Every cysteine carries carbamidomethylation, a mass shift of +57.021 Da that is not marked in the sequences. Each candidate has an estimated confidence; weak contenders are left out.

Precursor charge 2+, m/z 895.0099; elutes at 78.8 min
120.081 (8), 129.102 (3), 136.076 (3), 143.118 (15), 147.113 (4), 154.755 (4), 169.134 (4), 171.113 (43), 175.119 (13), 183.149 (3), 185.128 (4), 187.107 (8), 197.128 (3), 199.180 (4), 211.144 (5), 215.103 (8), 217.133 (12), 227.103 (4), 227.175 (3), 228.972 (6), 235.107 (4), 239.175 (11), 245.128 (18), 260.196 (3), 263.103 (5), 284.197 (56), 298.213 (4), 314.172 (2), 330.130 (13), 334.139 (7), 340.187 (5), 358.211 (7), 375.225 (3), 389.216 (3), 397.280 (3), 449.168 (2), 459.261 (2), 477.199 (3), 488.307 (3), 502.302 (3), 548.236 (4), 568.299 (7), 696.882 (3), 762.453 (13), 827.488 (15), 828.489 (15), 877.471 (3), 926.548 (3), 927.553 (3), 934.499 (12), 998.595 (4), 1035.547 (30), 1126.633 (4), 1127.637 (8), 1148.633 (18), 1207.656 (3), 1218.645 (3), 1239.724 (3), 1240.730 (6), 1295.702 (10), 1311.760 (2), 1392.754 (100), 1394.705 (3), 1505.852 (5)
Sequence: AVLLPFITGDFLLVDR
Confidence in the match: good
Mods: none
Theoretical neutral mass: 1788.0186 Da
Precursor mass error: -7.4 ppm
Matched intensity: 70%
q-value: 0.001
Residues the ladder does not order: A1-V2, F11-L12, V14-D15
Fragment matches:
m/z 120.081: immonium F
m/z 143.118: a2
m/z 171.113: b2
m/z 175.119: y1
m/z 183.149: internal LP-CO
m/z 187.107: internal VD-CO
m/z 199.180: internal LL-CO
m/z 211.144: internal LP
m/z 215.103: internal VD
m/z 217.133: internal PF-CO
m/z 227.175: internal LL
m/z 235.107: internal DF-CO
m/z 245.128: internal PF
m/z 263.103: internal DF
m/z 284.197: b3
m/z 358.211: internal LPF
m/z 389.216: y3
m/z 397.280: b4
m/z 459.261: internal PFIT
m/z 502.302: y4
m/z 696.882: y12 2+
m/z 762.453: y6
m/z 877.471: y7
m/z 934.499: y8
m/z 1035.547: y9
m/z 1148.633: y10
m/z 1295.702: y11
m/z 1392.754: y12
m/z 1505.852: y13

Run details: Proteins were digested with trypsin. Acquisition details: instrument Orbitrap Exploris 480, fragmentation HCD.